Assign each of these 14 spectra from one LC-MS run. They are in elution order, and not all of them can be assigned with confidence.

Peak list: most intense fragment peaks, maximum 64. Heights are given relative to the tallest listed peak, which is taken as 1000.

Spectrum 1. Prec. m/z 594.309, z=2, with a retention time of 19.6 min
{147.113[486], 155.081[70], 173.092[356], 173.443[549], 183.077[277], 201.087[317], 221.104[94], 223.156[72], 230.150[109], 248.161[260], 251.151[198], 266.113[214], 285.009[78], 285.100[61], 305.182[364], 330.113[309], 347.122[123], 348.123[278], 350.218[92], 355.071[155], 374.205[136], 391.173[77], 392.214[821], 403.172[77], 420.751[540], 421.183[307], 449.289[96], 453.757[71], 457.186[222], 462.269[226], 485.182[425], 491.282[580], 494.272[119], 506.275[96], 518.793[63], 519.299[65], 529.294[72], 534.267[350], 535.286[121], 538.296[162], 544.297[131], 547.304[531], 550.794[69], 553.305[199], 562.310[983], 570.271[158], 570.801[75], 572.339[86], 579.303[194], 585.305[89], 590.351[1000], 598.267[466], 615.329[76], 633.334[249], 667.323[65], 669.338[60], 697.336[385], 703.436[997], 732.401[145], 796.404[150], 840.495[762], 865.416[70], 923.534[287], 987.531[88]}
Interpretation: [+26.0157]-SSM[+15.9949]HLVVSGTK
ID confidence: strong, 90%
Peaks accounted for:
  590.351 y6
  703.436 y7
  562.310 precursor-CH4SO^2+
  392.214 y4
  840.495 y8
  491.282 y5
  420.751 y8^2+
  147.113 y1
  598.267 b5
  485.182 b4
  697.336 b6
  305.182 y3
  173.092 a2
  534.267 b5-CH4SO
  201.087 b2
  330.113 b3-H2O
  421.183 b4-CH4SO
  923.534 y9-CH4SO
  348.123 b3
  183.077 b2-H2O
  248.161 y2
  633.334 b6-CH4SO
  462.269 y9-CH4SO^2+
  457.186 a4
  251.151 int(HL)
  570.271 a5
  796.404 b7
  732.401 b7-CH4SO
  374.205 y4-H2O
  494.272 y9^2+
  230.150 y2-H2O
  449.289 int(HLVV)
  350.218 int(HLV)
  585.305 precursor-H2O^2+
  987.531 y9
  572.339 y6-H2O
  223.156 int(HL-CO)
  285.100 int(M[+15.9949]H)
  669.338 a6

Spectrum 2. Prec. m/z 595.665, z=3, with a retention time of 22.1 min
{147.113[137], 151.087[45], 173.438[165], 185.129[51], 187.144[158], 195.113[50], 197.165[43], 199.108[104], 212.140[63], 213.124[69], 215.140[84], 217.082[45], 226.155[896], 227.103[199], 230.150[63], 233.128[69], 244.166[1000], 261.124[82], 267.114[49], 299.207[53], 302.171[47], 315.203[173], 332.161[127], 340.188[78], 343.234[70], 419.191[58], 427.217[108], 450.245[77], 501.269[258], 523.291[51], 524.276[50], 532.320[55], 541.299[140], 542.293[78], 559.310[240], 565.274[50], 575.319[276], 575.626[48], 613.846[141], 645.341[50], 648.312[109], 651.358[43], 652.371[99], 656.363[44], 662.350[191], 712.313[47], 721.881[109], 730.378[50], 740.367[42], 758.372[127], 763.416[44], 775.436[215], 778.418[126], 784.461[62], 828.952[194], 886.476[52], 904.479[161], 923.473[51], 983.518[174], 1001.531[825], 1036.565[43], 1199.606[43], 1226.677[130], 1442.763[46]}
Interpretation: KTISQ[+0.9840]PKPELSPYAPK
ID confidence: very strong, 98%
Peaks accounted for:
  244.166 y2
  226.155 y2-H2O
  1001.531 y9
  575.319 y5
  501.269 y9^2+
  559.310 b5
  775.436 y7
  227.103 int(Q[+0.9840]P)
  828.952 y15^2+
  662.350 y6
  983.518 y9-H2O
  315.203 y3
  904.479 y8
  187.144 int(TI-CO)
  613.846 y11^2+
  541.299 b5-H2O
  147.113 y1
  1226.677 y11
  332.161 int(PYA)
  778.418 y14^2+
  721.881 y13^2+
  427.217 int(ISQ[+0.9840]P)
  199.108 int(Q[+0.9840]P-CO)
  652.371 int(PKPELS)
  215.140 int(TI)
  261.124 int(PY)
  340.188 int(PEL)
  343.234 b3
  233.128 int(PY-CO)
  213.124 b2-NH3
  230.150 b2
  212.140 b2-H2O
  784.461 b7
  419.191 int(SPYA)
  886.476 y8-H2O
  302.171 int(TIS)
  1442.763 y13
  217.082 int(SQ[+0.9840])
  656.363 b6

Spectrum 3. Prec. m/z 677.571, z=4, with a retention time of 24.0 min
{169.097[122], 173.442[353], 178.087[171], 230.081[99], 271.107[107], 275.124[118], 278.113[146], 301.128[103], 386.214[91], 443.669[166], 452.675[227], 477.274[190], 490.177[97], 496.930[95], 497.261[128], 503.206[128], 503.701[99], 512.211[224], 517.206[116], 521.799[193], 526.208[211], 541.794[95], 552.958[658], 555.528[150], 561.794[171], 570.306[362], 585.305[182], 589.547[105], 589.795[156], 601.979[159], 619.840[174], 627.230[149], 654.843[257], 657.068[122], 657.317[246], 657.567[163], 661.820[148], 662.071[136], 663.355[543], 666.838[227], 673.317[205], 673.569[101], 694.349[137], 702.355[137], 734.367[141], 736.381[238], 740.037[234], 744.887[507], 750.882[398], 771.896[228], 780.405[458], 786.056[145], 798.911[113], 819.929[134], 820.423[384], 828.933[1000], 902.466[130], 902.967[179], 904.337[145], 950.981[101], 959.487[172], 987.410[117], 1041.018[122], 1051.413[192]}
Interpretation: [+42.0106]-YM[+15.9949]HHYNFPAYSVGEARPSRGPGR
ID confidence: moderate, 75%
Could also be: [+42.0106]-YMH[+15.9949]HYNFPAYSVGEARPSRGPGR [very weak, 10%]
Peaks accounted for for the first candidate:
  828.933 y16^2+
  552.958 y16^3+
  663.355 y13^2+
  744.887 y14^2+
  780.405 y15^2+
  820.423 y16-NH3^2+
  570.306 y11^2+
  654.843 y13-NH3^2+
  736.381 y14-NH3^2+
  740.037 y20^3+
  771.896 y15-NH3^2+
  452.675 b6^2+
  526.208 b7^2+
  673.317 precursor-NH3^4+
  1051.413 b7
  477.274 y9^2+
  902.967 y17^2+ iso1
  619.840 y12^2+
  959.487 y18^2+
  178.087 a1
  561.794 y11-NH3^2+
  443.669 b6-H2O^2+
  601.979 y17^3+
  589.795 y21^4+ iso1
  627.230 b4
  278.113 int(YN)
  904.337 b6
  694.349 y19^3+
  819.929 y16-H2O^2+
  902.466 y17^2+
  497.261 y14^3+ iso1
  169.097 int(PA)
  1041.018 y19^2+
  275.124 int(HH)
  987.410 b7-CH4SO
  517.206 b7-H2O^2+
  589.547 y21^4+
  301.128 int(HY)
  950.981 y18-NH3^2+
  673.569 precursor-NH3^4+ iso1
  490.177 b3
  541.794 y10^2+
  496.930 y14^3+
  386.214 y4

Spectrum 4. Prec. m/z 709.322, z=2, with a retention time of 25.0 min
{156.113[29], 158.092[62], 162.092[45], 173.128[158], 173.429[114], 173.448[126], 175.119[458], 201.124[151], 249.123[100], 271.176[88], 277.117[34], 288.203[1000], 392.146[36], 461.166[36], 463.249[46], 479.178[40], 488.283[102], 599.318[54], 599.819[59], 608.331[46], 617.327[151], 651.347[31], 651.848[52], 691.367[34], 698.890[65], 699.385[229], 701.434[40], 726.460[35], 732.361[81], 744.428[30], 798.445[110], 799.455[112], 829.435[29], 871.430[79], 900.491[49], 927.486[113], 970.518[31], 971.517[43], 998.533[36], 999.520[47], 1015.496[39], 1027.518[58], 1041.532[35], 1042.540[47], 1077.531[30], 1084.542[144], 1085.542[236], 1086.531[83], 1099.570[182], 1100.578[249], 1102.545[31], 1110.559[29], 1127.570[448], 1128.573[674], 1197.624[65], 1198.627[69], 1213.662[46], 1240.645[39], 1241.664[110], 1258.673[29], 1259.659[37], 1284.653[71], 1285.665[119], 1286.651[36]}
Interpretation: [+26.0157]-YSDSM[+15.9949]VMVNTTK
ID confidence: very weak, 20%
Could also be: [+26.0157]-YSDSMVM[+15.9949]VNTTK [very weak, 10%]
Peaks accounted for for the first candidate:
  249.123 a2
  463.249 y4
  162.092 a1
  479.178 b4
  461.166 b4-H2O
  392.146 b3
  277.117 b2
  1077.531 y10-CH4SO

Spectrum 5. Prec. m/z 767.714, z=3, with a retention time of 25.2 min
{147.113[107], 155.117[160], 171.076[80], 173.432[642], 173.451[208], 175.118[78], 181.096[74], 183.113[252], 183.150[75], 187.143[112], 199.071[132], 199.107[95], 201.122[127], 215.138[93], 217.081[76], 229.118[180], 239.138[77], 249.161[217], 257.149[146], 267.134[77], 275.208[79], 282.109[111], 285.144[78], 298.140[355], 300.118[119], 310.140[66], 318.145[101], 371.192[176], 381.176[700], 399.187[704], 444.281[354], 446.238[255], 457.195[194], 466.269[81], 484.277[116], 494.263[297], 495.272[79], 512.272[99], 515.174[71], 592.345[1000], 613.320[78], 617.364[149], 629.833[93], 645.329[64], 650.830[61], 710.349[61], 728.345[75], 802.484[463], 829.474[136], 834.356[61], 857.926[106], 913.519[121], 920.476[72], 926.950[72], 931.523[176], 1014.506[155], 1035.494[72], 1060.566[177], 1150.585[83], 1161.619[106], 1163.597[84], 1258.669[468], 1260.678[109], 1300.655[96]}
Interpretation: [+26.0157]-VGDTITDSNNPTEEPLPGYKK
ID confidence: strong, 90%
Peaks accounted for:
  592.345 y5
  399.187 b4
  381.176 b4-H2O
  1258.669 y11
  802.484 y7
  298.140 b3
  494.263 b5-H2O
  446.238 int(PGYK)
  183.113 b2
  457.195 int(PTEE)
  1060.566 y9
  931.523 y8
  371.192 a4
  155.117 a2
  199.071 int(DT-H2O)
  913.519 y8-H2O
  484.277 a5
  187.143 int(TI-CO)
  147.113 y1
  1161.619 y10
  318.145 int(PGY)
  512.272 b5
  199.107 int(PT)
  215.138 int(TI)
  629.833 y11^2+
  466.269 y8^2+
  275.208 y2
  613.320 b6
  217.081 int(DT)
  728.345 b7
  181.096 int(PT-H2O)

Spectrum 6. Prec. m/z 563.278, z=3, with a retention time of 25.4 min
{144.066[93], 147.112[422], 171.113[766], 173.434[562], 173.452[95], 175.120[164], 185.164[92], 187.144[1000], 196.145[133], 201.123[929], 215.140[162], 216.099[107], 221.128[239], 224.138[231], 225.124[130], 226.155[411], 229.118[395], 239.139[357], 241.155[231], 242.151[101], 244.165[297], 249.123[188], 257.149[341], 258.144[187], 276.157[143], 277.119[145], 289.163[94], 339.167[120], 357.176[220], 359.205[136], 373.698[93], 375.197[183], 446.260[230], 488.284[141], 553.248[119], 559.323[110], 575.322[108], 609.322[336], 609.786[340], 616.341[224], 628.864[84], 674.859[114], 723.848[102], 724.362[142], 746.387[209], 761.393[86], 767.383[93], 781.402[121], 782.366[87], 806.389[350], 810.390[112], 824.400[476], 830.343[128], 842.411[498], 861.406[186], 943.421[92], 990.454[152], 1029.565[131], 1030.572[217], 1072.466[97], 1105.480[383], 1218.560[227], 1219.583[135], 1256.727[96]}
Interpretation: [+42.0106]-AKDILDEDHYGLEK
ID confidence: moderate, 70%
Could also be: AK[+42.0106]DILDEDHYGLEK [very weak, 20%]
Peaks accounted for for the first candidate:
  147.112 y1
  1105.480 y9
  609.786 y10^2+
  609.322 y5
  224.138 b2-H2O
  446.260 y4
  1218.560 y10
  357.176 b3
  746.387 y6
  258.144 y2-H2O
  861.406 y7
  990.454 y8
  276.157 y2
  225.124 b2-NH3
  339.167 b3-H2O
  553.248 y9^2+
  810.390 b7-NH3
  723.848 y12^2+
  242.151 b2
  373.698 y6^2+

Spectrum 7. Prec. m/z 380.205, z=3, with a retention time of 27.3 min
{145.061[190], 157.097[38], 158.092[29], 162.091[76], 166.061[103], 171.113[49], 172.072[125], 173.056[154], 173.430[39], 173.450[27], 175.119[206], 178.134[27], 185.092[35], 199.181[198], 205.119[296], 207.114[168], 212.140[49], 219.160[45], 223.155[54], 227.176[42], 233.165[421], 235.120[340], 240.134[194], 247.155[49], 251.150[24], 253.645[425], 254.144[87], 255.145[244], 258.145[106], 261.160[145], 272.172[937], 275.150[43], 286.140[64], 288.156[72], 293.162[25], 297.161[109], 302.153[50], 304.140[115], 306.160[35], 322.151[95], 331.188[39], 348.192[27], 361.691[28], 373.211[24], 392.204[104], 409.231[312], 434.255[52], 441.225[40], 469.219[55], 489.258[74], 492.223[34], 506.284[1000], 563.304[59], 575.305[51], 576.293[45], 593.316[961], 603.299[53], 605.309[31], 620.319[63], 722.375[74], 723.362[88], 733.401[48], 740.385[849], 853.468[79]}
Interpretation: N[+0.9840]GIIFSPHPR
ID confidence: very strong, 98%
Peaks accounted for:
  506.284 y4
  593.316 y5
  272.172 y2
  740.385 y6
  253.645 y4^2+
  233.165 int(IF-CO)
  235.120 int(PH)
  409.231 y3
  205.119 y3^2+
  255.145 y2-NH3
  175.119 y1
  199.181 int(II-CO)
  145.061 a2
  173.056 b2
  261.160 int(IF)
  304.140 int(SPH-H2O)
  297.161 y5^2+
  258.145 a3
  392.204 y3-NH3
  322.151 int(SPH)
  723.362 y6-NH3
  853.468 y7
  722.375 y6-H2O
  489.258 y4-NH3
  288.156 y5-H2O^2+
  286.140 b3
  469.219 int(FSPH)
  575.305 y5-H2O
  171.113 int(GI)
  576.293 y5-NH3
  227.176 int(II)
  157.097 int(SP-CO)
  185.092 int(SP)
  158.092 y1-NH3
  361.691 y6-H2O^2+
  348.192 int(IFS)

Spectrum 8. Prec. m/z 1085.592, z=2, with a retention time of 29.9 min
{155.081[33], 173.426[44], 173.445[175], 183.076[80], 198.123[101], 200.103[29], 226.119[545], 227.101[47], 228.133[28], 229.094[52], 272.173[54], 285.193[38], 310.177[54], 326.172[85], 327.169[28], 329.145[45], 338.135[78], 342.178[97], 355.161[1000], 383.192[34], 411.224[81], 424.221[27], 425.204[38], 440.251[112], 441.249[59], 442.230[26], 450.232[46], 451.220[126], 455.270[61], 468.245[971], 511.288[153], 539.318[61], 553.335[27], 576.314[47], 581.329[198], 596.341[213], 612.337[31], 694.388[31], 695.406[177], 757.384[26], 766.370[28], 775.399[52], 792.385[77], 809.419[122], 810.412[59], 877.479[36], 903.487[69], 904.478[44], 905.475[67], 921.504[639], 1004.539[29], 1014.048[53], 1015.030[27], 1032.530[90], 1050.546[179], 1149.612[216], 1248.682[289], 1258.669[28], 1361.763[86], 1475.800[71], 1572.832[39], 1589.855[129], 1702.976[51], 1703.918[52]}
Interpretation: [+26.0157]-AQELINNIVVEPEVGKTYK
ID confidence: moderate, 75%
Peaks accounted for:
  355.161 b3
  468.245 b4
  921.504 y8
  226.119 b2
  1248.682 y11
  1149.612 y10
  596.341 y5
  581.329 b5
  1050.546 y9
  695.406 y6
  511.288 int(PEVGK)
  1589.855 y14
  451.220 b4-NH3
  809.419 b7
  440.251 a4
  198.123 a2
  342.178 int(INN)
  1032.530 y9-H2O
  1361.763 y12
  326.172 int(VEP)
  411.224 y3
  338.135 b3-NH3
  792.385 b7-NH3
  903.487 y8-H2O
  905.475 b8-NH3
  539.318 y4
  310.177 y2
  229.094 int(NN)
  227.101 int(EP)
  450.232 b4-H2O
  1572.832 y14-NH3
  285.193 int(VGK)
  383.192 int(PEVG)
  612.337 int(PEVGKT)
  1004.539 b9-NH3
  327.169 a3
  228.133 int(IN)
  553.335 a5

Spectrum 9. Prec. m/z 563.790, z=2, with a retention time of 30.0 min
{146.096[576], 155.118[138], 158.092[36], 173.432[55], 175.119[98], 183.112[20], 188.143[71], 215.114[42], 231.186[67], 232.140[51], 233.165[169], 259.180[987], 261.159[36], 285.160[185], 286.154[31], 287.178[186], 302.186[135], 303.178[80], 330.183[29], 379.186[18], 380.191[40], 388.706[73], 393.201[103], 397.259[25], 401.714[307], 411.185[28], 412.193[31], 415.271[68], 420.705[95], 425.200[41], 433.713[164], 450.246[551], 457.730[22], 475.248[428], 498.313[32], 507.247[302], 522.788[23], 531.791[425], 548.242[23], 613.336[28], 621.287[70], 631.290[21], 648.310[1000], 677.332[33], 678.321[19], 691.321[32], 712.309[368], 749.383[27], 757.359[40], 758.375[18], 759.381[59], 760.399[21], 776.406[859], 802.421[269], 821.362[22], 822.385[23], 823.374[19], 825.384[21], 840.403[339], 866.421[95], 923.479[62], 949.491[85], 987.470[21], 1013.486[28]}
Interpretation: [+26.0157]-IFKM[+15.9949]DFAGR
ID confidence: very weak, 30%
Peaks accounted for:
  648.310 y6-CH4SO
  259.180 a2
  776.406 y7-CH4SO
  450.246 y4
  531.791 precursor-CH4SO^2+
  712.309 y6
  840.403 y7
  287.178 b2
  175.119 y1
  420.705 y7^2+
  303.178 y3
  388.706 y7-CH4SO^2+
  415.271 b3
  923.479 y8-CH4SO
  232.140 y2
  215.114 y2-NH3
  158.092 y1-NH3
  677.332 b5
  286.154 y3-NH3
  412.193 y7-NH3^2+
  613.336 b5-CH4SO
  397.259 b3-H2O
  548.242 y5-NH3
  822.385 y7-H2O
  760.399 b6-CH4SO
  987.470 y8
  823.374 y7-NH3

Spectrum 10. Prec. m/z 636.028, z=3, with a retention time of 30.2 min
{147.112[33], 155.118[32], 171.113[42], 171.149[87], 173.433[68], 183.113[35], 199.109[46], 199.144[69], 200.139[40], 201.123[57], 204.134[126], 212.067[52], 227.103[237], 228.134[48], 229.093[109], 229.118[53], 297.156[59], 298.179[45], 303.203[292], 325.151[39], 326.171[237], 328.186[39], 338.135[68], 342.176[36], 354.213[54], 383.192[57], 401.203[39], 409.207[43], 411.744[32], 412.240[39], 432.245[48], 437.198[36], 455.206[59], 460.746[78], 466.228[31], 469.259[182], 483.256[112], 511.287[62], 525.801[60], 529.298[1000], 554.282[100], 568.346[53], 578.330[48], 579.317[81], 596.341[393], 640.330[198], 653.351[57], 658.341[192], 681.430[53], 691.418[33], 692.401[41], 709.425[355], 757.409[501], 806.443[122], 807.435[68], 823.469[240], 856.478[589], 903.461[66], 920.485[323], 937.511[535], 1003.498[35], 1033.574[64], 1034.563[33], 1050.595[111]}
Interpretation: [+26.0157]-KAQELINNIVVEPEVGK
ID confidence: strong, 85%
Peaks accounted for:
  529.298 y5
  856.478 y8
  937.511 b8
  757.409 y7
  596.341 b5
  709.425 b6
  920.485 b8-NH3
  303.203 y3
  823.469 b7
  227.103 int(EP)
  326.171 int(VEP)
  640.330 y6-H2O
  658.341 y6
  469.259 b8^2+
  204.134 y2
  806.443 b7-NH3
  483.256 b4
  1050.595 b9
  229.093 int(NN)
  171.149 int(VV-CO)
  579.317 b5-NH3
  460.746 b8-NH3^2+
  199.144 int(VV)
  1033.574 b9-NH3
  511.287 y5-H2O
  525.801 b9^2+
  383.192 int(PEVG)
  201.123 int(VE-CO)
  354.213 b3
  568.346 a5
  229.118 int(VE)
  681.430 a6
  432.245 y4
  578.330 b5-H2O
  228.134 int(IN)
  199.109 int(EP-CO)
  692.401 b6-NH3
  200.139 int(IN-CO)
  328.186 int(VVE)
  412.240 b7^2+
  342.176 int(INN)
  147.112 y1
  691.418 b6-H2O
  155.118 b1
  466.228 b4-NH3

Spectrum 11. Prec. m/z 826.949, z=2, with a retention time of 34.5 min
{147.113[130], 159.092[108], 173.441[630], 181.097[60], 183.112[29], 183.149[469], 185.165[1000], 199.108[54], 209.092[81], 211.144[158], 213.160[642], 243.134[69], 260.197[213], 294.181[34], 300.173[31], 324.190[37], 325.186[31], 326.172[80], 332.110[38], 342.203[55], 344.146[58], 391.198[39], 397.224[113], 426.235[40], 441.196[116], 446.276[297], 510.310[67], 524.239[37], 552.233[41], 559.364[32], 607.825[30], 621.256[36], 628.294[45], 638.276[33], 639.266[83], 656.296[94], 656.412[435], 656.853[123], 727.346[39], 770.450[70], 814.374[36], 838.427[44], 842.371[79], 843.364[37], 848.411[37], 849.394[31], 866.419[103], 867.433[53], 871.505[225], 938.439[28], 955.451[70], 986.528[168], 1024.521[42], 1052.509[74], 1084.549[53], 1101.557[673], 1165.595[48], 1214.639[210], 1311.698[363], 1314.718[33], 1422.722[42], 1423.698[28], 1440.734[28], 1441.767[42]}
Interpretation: VIEPLN[+0.9840]DTNPLWLK
ID confidence: very strong, 99%
Peaks accounted for:
  185.165 a2
  1101.557 y9
  213.160 b2
  183.149 int(PL-CO)
  656.412 y5
  1311.698 y11
  446.276 y3
  871.505 y7
  260.197 y2
  1214.639 y10
  986.528 y8
  211.144 int(PL)
  147.113 y1
  441.196 int(PLN[+0.9840]D)
  397.224 int(PLW)
  159.092 Imm-W
  866.419 b8-NH3
  326.172 int(PLN[+0.9840])
  770.450 y6
  243.134 int(IE)
  510.310 int(PLWL)
  344.146 int(LN[+0.9840]D)
  342.203 b3
  1422.722 y12-H2O
  426.235 int(TNPL)
  332.110 int(N[+0.9840]DT)
  324.190 b3-H2O
  559.364 y4
  300.173 int(LW)
  325.186 int(NPL)
  607.825 y10^2+
  1423.698 y12-NH3
  1440.734 y12

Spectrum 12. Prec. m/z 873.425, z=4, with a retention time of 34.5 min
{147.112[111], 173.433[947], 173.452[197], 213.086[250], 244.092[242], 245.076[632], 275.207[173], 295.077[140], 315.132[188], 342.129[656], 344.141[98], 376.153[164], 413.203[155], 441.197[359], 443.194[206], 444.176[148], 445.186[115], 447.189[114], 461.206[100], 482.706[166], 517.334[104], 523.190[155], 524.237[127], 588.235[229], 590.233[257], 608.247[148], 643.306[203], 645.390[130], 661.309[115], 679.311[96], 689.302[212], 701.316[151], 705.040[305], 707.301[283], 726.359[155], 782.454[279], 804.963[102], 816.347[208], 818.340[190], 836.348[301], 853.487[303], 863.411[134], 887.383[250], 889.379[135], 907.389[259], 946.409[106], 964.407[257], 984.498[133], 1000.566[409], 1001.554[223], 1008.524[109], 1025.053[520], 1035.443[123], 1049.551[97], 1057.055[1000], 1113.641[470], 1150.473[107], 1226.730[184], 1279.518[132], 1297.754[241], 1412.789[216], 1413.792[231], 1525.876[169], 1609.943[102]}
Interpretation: EAIM[+31.9898]MVEAGADEVPDEVM[+15.9949]LDAILFAHQEIKK
ID confidence: weak, 45%
Could also be: EAIMM[+31.9898]VEAGADEVPDEVM[+15.9949]LDAILFAHQEIKK [weak, 45%]
Peaks accounted for for the first candidate:
  1057.055 y18^2+
  342.129 int(PDE)
  245.076 int(DE)
  1025.053 y18-CH4SO^2+
  1113.641 y9
  1000.566 y8
  441.197 int(DEVP)
  705.040 y18^3+
  853.487 y7
  836.348 b7
  707.301 b6
  782.454 y6
  907.389 b8
  964.407 b9
  590.233 b5-H2O
  213.086 int(PD)
  244.092 int(GAD)
  1297.754 y11
  1413.792 y12 iso1
  588.235 int(PDEVM[+15.9949])
  1412.789 y12
  689.302 b6-H2O
  818.340 b7-H2O
  315.132 int(AGAD)
  1226.730 y10
  275.207 y2
  1525.876 y13
  376.153 int(EVM[+15.9949])
  523.190 int(M[+31.9898]MVE)
  701.316 int(PDEVM[+15.9949]L)
  608.247 b5
  295.077 int(M[+31.9898]M)
  889.379 b8-H2O
  1279.518 b12
  645.390 y5
  1035.443 b10
  447.189 int(M[+15.9949]LDA)
  147.112 y1
  1008.524 y17^2+
  1150.473 b11
  946.409 b9-H2O
  517.334 y4
  679.311 a6

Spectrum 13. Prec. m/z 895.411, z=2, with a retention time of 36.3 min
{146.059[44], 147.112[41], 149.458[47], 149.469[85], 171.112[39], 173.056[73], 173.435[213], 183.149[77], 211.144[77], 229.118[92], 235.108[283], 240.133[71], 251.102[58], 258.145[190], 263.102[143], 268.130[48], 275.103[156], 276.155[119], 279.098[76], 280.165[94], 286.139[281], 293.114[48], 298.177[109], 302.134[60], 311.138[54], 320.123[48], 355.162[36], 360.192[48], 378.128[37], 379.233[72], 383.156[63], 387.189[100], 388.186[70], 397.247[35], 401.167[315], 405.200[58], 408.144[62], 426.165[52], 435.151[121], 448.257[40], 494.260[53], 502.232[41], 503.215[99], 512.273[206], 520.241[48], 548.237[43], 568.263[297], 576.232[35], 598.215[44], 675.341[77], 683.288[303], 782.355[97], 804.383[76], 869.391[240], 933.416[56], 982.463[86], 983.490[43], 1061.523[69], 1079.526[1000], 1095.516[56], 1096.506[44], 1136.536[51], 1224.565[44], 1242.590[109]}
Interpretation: no confident match

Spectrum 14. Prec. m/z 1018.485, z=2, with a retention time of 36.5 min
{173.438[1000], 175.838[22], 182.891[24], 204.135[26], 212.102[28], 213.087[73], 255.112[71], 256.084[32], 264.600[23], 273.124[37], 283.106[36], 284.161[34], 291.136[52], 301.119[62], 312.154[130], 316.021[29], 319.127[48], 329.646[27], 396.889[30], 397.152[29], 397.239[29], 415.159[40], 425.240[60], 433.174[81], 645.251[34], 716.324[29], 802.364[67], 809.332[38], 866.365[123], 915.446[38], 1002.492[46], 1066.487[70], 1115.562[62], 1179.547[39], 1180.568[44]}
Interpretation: [+42.0106]-EFNPDVIISIGGGSAM[+15.9949]DAGK
ID confidence: weak, 40%
Peaks accounted for:
  312.154 int(PDV)
  866.365 y10
  433.174 b3
  1066.487 y12
  802.364 y10-CH4SO
  301.119 b2-H2O
  1115.562 y13-CH4SO
  425.240 int(PDVI)
  291.136 a2
  319.127 b2
  415.159 b3-H2O
  1179.547 y13
  915.446 y11-CH4SO
  809.332 y9
  645.251 b5
  204.135 y2

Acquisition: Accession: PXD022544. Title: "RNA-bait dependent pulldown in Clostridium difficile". The sample comes from Clostridioides difficile 630. RNA-binding proteins of Clostridium difficile strain 630 were captured from cell lysate with biotinylated bait RNAs on streptavidin beads and identified by mass spectrometry. Bait RNAs coupled to adaptor-biotin streptavidin Dynabeads M-270; lysate applied, washed, eluted with LDS sample buffer; LC-MS/MS on Orbitrap Fusion. Sample details: strain: 630; material: cell lysate; extract: RNA-bait pull-down eluate (streptavidin beads). Proteolytic enzyme: trypsin. Which instrument and fragmentation? Orbitrap Fusion and HCD.